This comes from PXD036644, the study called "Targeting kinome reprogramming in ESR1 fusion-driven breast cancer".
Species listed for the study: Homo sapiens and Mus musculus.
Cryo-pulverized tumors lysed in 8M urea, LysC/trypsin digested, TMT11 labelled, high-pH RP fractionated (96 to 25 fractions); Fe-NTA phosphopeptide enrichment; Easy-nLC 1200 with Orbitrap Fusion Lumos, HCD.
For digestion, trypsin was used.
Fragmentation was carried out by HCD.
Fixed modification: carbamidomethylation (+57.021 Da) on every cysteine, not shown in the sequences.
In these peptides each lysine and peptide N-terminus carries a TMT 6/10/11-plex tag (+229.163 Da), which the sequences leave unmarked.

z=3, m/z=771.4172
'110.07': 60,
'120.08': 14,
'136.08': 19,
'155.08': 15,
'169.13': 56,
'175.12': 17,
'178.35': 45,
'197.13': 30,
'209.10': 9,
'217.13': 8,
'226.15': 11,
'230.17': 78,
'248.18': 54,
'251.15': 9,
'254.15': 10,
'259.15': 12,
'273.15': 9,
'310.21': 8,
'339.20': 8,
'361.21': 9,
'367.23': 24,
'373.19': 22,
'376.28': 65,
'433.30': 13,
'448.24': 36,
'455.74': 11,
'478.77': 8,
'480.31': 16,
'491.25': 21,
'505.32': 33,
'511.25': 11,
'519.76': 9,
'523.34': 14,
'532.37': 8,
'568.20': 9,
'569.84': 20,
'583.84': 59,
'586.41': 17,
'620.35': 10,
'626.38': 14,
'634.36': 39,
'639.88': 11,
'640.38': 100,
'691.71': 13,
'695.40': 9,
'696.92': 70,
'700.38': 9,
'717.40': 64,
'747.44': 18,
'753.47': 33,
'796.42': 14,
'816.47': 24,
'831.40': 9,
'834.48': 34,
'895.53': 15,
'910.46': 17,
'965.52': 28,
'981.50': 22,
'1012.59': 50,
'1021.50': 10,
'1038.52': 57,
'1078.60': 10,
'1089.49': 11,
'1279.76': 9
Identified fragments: {"376.28": "y1 +K", "505.32": "y2 +E", "634.36": "y3 +E", "747.44": "y4 +I", "834.48": "y5 +S", "965.52": "y6 +M", "1078.60": "y7 +I", "361.21": "b1 +M", "448.24": "b2 +S", "796.42": "b6", "910.46": "b7 +N", "981.50": "b8 +A", "1038.52": "b9 +G", "816.47": "y5-H2O", "1021.50": "b9-NH3", "254.15": "internal-GPV", "310.21": "internal-PVI", "230.17": "intact tag"}
Match: MSPPPGNAGPVIMSIEEK
Match probability: 0.50
Close rivals: MSPPPGNAGPVIMSLEEK - 0.50
These differ only by I and L, which have the same mass.
Observed mass: 2311.230 Da